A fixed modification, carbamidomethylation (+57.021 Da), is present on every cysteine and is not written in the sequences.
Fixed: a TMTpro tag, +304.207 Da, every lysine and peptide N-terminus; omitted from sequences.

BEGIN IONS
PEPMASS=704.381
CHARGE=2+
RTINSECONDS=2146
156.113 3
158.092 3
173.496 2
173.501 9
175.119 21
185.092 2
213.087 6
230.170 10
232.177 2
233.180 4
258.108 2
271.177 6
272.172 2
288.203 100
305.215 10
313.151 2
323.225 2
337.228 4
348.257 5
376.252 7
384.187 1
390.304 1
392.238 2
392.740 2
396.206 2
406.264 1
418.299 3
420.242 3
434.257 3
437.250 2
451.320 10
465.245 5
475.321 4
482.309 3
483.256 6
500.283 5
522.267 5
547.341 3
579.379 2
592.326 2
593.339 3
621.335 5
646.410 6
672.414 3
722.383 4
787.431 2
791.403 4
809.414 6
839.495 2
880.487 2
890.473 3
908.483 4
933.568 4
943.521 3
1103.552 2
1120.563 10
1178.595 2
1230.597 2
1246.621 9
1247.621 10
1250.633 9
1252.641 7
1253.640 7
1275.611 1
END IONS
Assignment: CGVTSVPDIR (prob. 99%)
PTMs: only the fixed ones | Calculated monoisotopic mass: 1406.7512 Da | Bonds covered: 8 of 9 | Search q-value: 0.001 | Source protein: Integrin-linked kinase-associated serine/threonine phosphatase 2C (Ilkap, Q9Z1Z6) | Taxon: Rattus norvegicus | Stretches of unproven order: P7-D8
Fragment assignments: y(1)-NH3 at 158.09 | y(1) at 175.12 | internal PD-CO at 185.09 | internal PD at 213.09 | y(2)-NH3 at 271.18 | y(2) at 288.20 | tag ion at 305.22 | a(1) at 437.25 | b(1) at 465.25 | y(4)-NH3 at 483.26 | y(4) at 500.28 | b(2) at 522.27 | a(3) at 593.34 | b(3) at 621.34 | b(4) at 722.38 | y(7) at 787.43 | b(5)-H2O at 791.40 | b(5) at 809.41 | a(6) at 880.49 | b(6)-H2O at 890.47 | b(6) at 908.48 | y(9) at 943.52 | b(8) at 1120.56

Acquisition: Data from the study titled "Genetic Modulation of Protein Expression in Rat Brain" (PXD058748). The sample originates from Rattus norvegicus. Digestion enzyme: trypsin. The instrument in this experiment was Orbitrap Fusion; ions were fragmented by HCD.